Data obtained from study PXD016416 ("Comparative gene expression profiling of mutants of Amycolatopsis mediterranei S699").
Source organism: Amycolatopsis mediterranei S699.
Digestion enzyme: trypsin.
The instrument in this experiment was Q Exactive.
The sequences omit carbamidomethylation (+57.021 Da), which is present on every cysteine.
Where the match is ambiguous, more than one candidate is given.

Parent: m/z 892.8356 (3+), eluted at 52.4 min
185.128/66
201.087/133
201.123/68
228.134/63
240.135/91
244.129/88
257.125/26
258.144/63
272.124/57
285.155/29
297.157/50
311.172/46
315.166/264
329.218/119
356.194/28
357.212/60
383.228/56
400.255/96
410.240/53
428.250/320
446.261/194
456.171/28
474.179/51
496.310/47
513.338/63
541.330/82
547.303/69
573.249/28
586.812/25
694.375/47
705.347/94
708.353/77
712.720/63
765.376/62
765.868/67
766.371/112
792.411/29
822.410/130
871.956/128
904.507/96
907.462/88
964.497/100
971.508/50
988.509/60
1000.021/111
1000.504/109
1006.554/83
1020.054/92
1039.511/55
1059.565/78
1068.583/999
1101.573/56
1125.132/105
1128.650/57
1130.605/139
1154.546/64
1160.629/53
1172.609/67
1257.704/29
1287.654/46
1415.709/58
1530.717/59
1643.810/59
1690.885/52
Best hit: ISGVALPPGLVEGDKLPEPIFTPTTK
Estimated confidence: strong
Chemical formula: C124H202N28O37
Monoisotopic mass: 2675.4786 Da
Error: +2.4 ppm
Share of listed intensity explained: 57%
Backbone bonds with an ion: 11 of 25
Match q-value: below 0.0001
Stretches of unproven order: I1-S2, P8-L16, P17-E18, P19-I20, P23-K26
Assigned peaks:
446.261	y4
547.303	y5
694.375	y6
904.507	y8
1130.605	y10
1020.054	y19^2+
1068.583	y20^2+
1125.132	y21^2+
1160.629	y22^2+
201.123	b2
258.144	b3
357.212	b4
428.250	b5
541.330	b6
1059.565	y20-H2O^2+
240.135	b3-H2O
410.240	b5-H2O
329.218	a4
400.255	a5
513.338	a6
185.128	int. AL
228.134	int. GVA
244.129	int. DK
315.166	int. SGVA